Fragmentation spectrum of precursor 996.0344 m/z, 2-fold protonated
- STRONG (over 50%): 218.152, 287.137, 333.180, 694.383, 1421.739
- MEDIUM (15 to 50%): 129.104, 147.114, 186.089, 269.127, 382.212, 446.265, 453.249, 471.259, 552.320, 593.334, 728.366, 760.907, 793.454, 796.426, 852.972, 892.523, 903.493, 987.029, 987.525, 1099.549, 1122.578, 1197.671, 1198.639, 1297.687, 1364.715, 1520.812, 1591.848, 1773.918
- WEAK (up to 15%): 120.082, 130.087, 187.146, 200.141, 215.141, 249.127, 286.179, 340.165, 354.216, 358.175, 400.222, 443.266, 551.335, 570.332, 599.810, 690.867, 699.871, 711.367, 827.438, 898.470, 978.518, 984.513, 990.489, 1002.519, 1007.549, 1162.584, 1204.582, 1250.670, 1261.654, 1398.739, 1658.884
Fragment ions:
120.082 imm. F
129.104 y1-H2O+
130.087 y1-NH3+
147.114 y1+
186.089 b2+
187.146 internal TI-CO
200.141 y2-H2O+
215.141 internal TI
218.152 y2+
249.127 internal TF
269.127 b3-H2O+
286.179 internal TIA
287.137 b3+
333.180 y3+
358.175 internal NKD
382.212 b4-H2O+
400.222 b4+
443.266 a5+
446.265 y4+
453.249 b5-H2O+
471.259 b5+
552.320 b6-H2O+
570.332 b6+
593.334 y5+
599.810 b12++
690.867 b14-H2O++
694.383 y6+
699.871 b14++
711.367 y13++
760.907 y14++
793.454 y7+
796.426 y15++
852.972 y16++
892.523 y8+
903.493 y17++
984.513 b10+
987.029 prec-H2O++
987.525 prec-NH3++
1007.549 y9+
1099.549 b11+
1122.578 y10+
1250.670 y11+
1297.687 b13+
1364.715 y12+
1398.739 b14+
1421.739 y13+
1520.812 y14+
1591.848 y15+
1658.884 b16+
1773.918 b17+
Plausible peptides:
* GQTIAVGNKDDVVTFIDAK, 0.99
Modified residues: none | Molecular formula: C87H143N23O30 | Calculated monoisotopic mass: 1990.0371 Da | Precursor mass error: +8.6 ppm | Explained intensity: 88% | Bonds covered: 17 of 18 | Protein match: THO complex subunit 3 (THOC3, Q96J01) | Protein's organism: Homo sapiens

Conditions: The sample originates from Homo sapiens. Spectra were acquired by HCD fragmentation.